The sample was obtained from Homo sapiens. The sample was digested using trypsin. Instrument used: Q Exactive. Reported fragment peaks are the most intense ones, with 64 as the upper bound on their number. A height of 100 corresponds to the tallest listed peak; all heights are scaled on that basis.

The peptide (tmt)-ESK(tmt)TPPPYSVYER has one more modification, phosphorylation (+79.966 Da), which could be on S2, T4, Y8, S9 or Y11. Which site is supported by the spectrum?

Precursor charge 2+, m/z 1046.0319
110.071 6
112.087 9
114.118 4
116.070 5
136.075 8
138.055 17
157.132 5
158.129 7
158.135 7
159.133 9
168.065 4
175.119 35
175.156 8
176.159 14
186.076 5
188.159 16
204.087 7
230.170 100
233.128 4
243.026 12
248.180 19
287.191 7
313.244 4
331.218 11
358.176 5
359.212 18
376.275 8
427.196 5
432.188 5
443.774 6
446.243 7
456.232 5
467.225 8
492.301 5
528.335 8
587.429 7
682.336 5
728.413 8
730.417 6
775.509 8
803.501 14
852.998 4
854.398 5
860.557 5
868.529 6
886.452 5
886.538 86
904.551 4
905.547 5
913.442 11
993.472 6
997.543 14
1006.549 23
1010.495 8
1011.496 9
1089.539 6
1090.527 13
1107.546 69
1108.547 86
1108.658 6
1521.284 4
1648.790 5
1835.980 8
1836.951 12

Modification site T4, peptide (tmt)-ESK(tmt)T(ph)PPPYSVYER. There is a fit between b2 at 446.243 and b3 at 803.501 and T4, and none between b2 at 446.243 and b3 at 803.501 and S2. Placement on T4 fits y7 at 913.442, y8 at 1010.495 and y9 at 1107.546; placement on Y8 does not. Compatible with y7 at 913.442, y8 at 1010.495 and y9 at 1107.546: T4. Not compatible: S9.

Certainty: 0.99
Annotation: 112.087 imm R-NH3; 136.075 imm Y; 175.119 y1; 230.170 tag ion; 331.218 a1; 358.176 internal-PPY; 359.212 b1; 446.243 b2; 467.225 y3; 775.509 a3; 803.501 b3; 886.538 b4-H3PO4; 913.442 y7; 993.472 y8-NH3; 1010.495 y8; 1011.496 y8+i; 1089.539 y9-H2O; 1090.527 y9-NH3; 1107.546 y9; 1108.547 y9+i